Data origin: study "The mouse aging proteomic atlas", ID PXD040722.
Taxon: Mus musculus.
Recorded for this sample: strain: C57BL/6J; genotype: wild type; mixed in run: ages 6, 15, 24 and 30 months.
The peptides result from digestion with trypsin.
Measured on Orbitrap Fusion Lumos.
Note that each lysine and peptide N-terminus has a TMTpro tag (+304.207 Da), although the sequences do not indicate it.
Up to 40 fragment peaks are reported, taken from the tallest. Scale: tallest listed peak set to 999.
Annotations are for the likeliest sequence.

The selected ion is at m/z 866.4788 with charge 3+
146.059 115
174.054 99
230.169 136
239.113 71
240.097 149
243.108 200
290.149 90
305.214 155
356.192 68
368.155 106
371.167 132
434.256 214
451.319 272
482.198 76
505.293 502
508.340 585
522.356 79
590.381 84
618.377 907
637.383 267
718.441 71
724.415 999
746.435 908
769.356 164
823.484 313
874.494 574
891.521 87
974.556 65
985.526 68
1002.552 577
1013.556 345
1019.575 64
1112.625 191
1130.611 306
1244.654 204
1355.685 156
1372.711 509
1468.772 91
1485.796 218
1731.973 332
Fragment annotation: y1 +K 451.32, y2 +G 508.34, y3 +E 637.38, y4 +S 724.42, y5 +V 823.48, y6 +W[Trp->Kynurenin] 1013.56, y7 +V 1112.63, b1 +E 434.26, b2 +A 505.29, b3 +I 618.38, b4 +Q 746.44, b5 +Q 874.49, b6 +Q 1002.55, b7 +Q 1130.61, b8 +N 1244.65, b9 +Q 1372.71, b10 +L 1485.80, b6-NH3 985.53, b9-NH3 1355.69, b10-NH3 1468.77, a3 590.38, a4 718.44, a6 974.56, QN internal 243.11, VW[Trp->Kynurenin] internal 290.15, NQL internal 356.19, QQN internal 371.17, intact tag 305.21
ID: EAIQQQQNQLVW[Trp->Kynurenin]VSEGK - fairly confident
Elemental formula: C101[13C]14H187N27[15N]4O36 | Explained intensity: 86% | Bond coverage: 16 of 16 | Protein match: Tight junction protein 1 (Tjp1, P39447) | Location: 788-804 | Species: Mus musculus | Stretches of unproven order: none